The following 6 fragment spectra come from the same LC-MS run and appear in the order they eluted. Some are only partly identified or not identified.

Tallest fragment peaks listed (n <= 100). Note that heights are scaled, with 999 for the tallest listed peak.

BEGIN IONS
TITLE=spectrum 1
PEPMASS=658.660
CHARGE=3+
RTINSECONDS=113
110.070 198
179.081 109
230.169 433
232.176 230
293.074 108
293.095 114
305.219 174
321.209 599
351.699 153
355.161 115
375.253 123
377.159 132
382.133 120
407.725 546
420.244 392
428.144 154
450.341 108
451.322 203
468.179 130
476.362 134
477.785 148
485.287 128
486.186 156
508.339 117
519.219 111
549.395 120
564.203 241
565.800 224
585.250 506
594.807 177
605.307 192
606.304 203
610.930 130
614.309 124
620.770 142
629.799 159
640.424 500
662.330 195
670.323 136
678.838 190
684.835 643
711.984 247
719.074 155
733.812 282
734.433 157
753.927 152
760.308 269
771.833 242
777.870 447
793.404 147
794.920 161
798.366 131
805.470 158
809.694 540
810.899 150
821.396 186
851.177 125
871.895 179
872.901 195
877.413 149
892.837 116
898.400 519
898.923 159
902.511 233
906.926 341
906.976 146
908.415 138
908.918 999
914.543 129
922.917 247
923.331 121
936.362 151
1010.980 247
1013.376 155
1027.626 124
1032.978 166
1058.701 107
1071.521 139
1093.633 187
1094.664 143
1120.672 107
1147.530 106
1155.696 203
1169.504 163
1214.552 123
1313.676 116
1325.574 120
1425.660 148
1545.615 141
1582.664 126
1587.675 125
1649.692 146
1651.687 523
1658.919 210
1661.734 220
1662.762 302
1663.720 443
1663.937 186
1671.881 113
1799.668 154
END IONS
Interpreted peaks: y1 +K[TMTpro] 451.322 | y2 +G 508.339 | y4 +PE 734.433 | y5 +A 805.470 | y10++ 684.835 | y12++ +AD 777.870 | b1 +[TMTpro]-D 420.244 | b3 +AD 606.304 | b5 +SQ 821.396 | b8 +NPD[Cation:Na] 1169.504 | a5 793.404
Likeliest peptide: [TMTpro]-DADSQNPDAPEGK[TMTpro], carrying a sodium ion in place of a proton (+21.982 Da) at an undetermined site
P(correct): 40%
Close rivals: none close
Observed mass: 1972.958 Da

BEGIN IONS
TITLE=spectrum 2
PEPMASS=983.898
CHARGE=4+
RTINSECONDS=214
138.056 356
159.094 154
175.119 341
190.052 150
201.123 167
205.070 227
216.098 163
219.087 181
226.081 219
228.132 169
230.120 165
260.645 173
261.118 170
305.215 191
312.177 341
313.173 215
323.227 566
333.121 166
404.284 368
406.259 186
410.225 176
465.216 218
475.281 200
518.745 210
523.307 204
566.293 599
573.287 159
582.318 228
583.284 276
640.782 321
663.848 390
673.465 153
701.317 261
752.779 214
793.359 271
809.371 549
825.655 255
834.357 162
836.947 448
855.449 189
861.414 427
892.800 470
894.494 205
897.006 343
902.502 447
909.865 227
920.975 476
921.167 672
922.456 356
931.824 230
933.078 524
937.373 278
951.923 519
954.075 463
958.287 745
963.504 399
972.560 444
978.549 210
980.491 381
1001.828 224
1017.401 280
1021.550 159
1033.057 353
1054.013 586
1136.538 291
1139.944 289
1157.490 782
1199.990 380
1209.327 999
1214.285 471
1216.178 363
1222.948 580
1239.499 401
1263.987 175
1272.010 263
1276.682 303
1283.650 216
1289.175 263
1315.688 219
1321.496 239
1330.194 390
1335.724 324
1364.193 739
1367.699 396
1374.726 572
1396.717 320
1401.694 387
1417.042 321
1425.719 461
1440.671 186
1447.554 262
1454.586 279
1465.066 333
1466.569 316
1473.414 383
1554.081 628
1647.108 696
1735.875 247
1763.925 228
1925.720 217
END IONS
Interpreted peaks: y1 +R 175.119 | y5 573.287 | y8++ +WNY 518.745 | y19++ 1239.499 | b1 +[TMTpro]-T 406.259 | b2 +C[Carbamidomethyl] 566.293 | b4 +QD 809.371 | b5 +I 922.456 | y11-H2O 1454.586 | imm W 159.094 | tag ion 305.215
Likeliest peptide: [TMTpro]-TC[Carbamidomethyl]QDINEC[Carbamidomethyl]ETTNEC[Carbamidomethyl]REDEM[Oxidation]C[Carbamidomethyl]WNYHGGFR as its M+1 isotope
P(correct): 80%
Close rivals: none close
Observed mass: 3931.563 Da (M+1 peak)

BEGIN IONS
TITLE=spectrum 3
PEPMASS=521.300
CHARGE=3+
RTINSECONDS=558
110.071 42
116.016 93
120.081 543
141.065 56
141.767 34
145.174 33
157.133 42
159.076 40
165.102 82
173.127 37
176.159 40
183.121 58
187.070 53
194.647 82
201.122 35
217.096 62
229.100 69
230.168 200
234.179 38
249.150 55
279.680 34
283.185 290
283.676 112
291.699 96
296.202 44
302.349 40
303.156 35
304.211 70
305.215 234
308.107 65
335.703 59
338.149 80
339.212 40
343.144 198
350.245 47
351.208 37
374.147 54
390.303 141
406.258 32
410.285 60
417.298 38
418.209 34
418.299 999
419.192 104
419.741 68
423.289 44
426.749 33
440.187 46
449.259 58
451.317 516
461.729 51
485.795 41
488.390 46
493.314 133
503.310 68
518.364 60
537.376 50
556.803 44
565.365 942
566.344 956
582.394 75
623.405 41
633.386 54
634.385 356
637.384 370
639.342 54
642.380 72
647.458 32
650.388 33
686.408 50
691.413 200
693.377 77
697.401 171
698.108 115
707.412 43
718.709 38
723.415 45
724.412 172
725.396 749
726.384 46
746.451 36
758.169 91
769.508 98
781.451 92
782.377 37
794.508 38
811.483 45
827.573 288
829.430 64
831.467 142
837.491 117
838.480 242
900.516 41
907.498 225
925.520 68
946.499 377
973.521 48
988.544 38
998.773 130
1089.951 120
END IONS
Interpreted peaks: y1 +K[TMTpro] 451.317 | y2 +D 566.344 | y2++ 283.676 | y3 +A 637.384 | y4 +S 724.412 | y5 +L 837.491 | b1 +[TMTpro]-I 418.299 | b2 +F 565.365 | b3 +C[Carbamidomethyl] 725.396 | b4 +L 838.480 | b5 +S 925.520 | b5-H2O 907.498 | a1 390.303 | a2 537.376 | a3 697.401 | parent++ 781.451 | SA-H2O internal 141.065 | SA internal 159.076 | LS-CO internal 173.127 | AD internal 187.070 | LS internal 201.122 | FC[Carbamidomethyl] internal 308.107 | imm F 120.081 | tag ion 305.215
Likeliest peptide: [TMTpro]-IFC[Carbamidomethyl]LSADK[TMTpro]
P(correct): 99%
Close rivals: none close
Modifications: a TMTpro tag on the N-terminus, carbamidomethylation on C3 and a TMTpro tag on K8
Cleavages seen: 7 of 7
Source protein: Destrin (DSTN, P60981)
Residues: 37-44
Observed mass: 1560.878 Da
Cleavage: one end was not made by the enzyme
Residues whose order the peaks leave open: none

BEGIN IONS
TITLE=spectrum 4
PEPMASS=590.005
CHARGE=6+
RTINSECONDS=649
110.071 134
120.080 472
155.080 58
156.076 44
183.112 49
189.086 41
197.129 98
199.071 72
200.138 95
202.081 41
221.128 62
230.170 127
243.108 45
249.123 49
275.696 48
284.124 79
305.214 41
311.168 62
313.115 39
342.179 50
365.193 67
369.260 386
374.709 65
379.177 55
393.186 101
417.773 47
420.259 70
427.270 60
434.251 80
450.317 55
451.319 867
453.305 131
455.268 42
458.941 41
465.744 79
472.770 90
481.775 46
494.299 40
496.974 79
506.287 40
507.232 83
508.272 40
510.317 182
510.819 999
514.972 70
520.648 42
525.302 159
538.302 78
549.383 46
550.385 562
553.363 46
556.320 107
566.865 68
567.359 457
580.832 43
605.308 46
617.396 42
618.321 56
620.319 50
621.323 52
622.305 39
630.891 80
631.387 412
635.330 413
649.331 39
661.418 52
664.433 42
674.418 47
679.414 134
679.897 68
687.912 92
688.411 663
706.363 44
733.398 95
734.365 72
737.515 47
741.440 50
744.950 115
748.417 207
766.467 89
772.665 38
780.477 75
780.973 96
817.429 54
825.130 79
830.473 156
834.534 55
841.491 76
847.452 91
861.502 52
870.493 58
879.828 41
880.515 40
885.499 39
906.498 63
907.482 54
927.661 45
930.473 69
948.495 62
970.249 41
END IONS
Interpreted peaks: y1 +K[TMTpro] 451.319 | y2 +V 550.385 | y2++ 275.696 | y4 +SE 766.467 | y5 +N 880.515 | b1 +[TMTpro]-K[TMTpro] 737.515 | b1++ 369.260 | b3++ +PA 453.305 | b4++ +D 510.819 | b5++ +L 567.359 | b6++ +Q 631.387 | b7++ +N 688.411 | b8++ +L 744.950 | b9++ +A 780.477 | b19+++ 885.499 | y3-H2O 661.418 | b7-H2O++ 679.414 | b7-NH3++ 679.897 | PG internal 155.080 | NS internal 202.081 | TF-CO internal 221.128 | QN internal 243.108 | TF internal 249.123 | PAD internal 284.124 | PPF internal 342.179 | PGTH internal 393.186 | imm H 110.071 | imm F 120.080 | tag ion 305.214 | b9++ 13C 780.973
Likeliest peptide: [TMTpro]-K[TMTpro]PADLQNLAPGTHPPFITFNSEVK[TMTpro] as its M+1 isotope
P(correct): 99%
Close rivals: none close
Modifications: a TMTpro tag on the N-terminus, a TMTpro tag on K1 and a TMTpro tag on K24
Cleavages seen: 12 of 23
Source protein: Chloride intracellular channel protein 4 (CLIC4, Q9Y696)
Residues: 62-85
Observed mass: 3533.986 Da (M+1 peak)
Residues whose order the peaks leave open: P2-A3, P10-F19, S21-E22

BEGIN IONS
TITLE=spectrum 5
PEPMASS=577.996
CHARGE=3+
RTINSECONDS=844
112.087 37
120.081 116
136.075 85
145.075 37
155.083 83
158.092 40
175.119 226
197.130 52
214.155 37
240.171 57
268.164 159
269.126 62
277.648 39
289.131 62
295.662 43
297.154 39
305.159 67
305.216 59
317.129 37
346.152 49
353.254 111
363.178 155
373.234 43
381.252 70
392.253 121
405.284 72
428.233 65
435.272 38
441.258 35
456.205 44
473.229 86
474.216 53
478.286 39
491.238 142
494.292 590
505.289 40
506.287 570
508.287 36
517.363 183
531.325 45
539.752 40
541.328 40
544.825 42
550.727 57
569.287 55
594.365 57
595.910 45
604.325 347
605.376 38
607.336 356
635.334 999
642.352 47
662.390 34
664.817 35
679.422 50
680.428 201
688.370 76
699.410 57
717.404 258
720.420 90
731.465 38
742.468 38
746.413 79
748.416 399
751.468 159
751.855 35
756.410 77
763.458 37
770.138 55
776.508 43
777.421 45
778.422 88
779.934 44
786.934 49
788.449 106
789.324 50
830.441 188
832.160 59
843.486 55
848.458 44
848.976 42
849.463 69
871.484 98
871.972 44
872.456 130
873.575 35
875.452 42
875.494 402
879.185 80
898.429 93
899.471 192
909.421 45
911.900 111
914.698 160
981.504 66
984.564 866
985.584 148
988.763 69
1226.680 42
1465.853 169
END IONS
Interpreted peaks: y1 +R 175.119 | y3 +GM 363.178 | y4 +Q 491.238 | y5 +I 604.325 | y6 +I 717.404 | y7 +A 788.449 | y8 +T[Dehydrated] 871.484 | y9 +L 984.564 | y11 +EI 1226.680 | b1 +[TMTpro]-S 392.253 | b2 +N 506.287 | b3 +E 635.334 | b4 +I 748.416 | y1-NH3 158.092 | y2-NH3 289.131 | y3-NH3 346.152 | y4-H2O 473.229 | y4-NH3 474.216 | b5-H2O 843.486 | a2 478.286 | a3 607.336 | a4 720.420 | T[Dehydrated]A internal 155.083 | LT[Dehydrated] internal 197.130 | LT[Dehydrated]A internal 268.164 | QGM internal 317.129 | ILT[Dehydrated]A internal 381.252 | imm R-NH3 112.087 | tag ion 305.216
Likeliest peptide: [TMTpro]-SNEILT[Dehydrated]AIIQGMR
P(correct): 80%
Close rivals: none close
Observed mass: 1730.966 Da

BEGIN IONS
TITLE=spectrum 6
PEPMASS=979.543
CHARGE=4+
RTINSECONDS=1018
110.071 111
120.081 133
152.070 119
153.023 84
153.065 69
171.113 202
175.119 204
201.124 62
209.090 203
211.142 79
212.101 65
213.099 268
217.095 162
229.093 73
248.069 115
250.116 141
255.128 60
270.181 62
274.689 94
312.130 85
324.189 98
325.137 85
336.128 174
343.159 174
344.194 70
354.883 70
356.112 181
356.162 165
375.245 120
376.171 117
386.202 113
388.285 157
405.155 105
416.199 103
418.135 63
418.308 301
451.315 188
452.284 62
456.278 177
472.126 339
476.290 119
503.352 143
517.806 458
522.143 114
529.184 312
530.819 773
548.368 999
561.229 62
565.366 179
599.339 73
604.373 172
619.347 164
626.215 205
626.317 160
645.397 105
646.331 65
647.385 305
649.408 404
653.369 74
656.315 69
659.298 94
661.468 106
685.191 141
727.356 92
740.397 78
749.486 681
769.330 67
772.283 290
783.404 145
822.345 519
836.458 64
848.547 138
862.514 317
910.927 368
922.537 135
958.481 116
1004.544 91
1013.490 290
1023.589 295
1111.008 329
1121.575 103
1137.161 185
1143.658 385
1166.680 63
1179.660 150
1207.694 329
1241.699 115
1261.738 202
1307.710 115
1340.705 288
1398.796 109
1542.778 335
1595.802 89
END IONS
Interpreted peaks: y1 +K[TMTpro] 451.315 | y2 +P 548.368 | y2++ 274.689 | y5 +PNY 922.537 | b1 +[TMTpro]-F 452.284 | b2 +L 565.366 | b4 +AI 749.486 | b5 +V 848.547 | imm F 120.081
Likeliest peptide: [TMTpro]-FLAIVTESAGGGSFLVIPLEQ[Deamidated]TGRIEPNYPK[TMTpro] as its M+2 isotope
P(correct): 40%
Close rivals: [TMTpro]-FLAIVTESAGGGSFLVIPLEQTGRIEPN[Deamidated]YPK[TMTpro] as its M+2 isotope (prob. 15%); [TMTpro]-FLAIVTESAGGGSFLVIPLEQTGRIEPNYPK[TMTpro] as its M+3 isotope (prob. 10%)
Observed mass: 3914.143 Da (M+2 peak)

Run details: The biological source of the sample is Homo sapiens. Sample details: run type: fraction series; material: spinal cord tissue; extract: high-pH reversed-phase peptide fraction; fraction: 28. The digest was prepared with trypsin. Fragment spectra were generated by HCD and measured on Orbitrap Astral.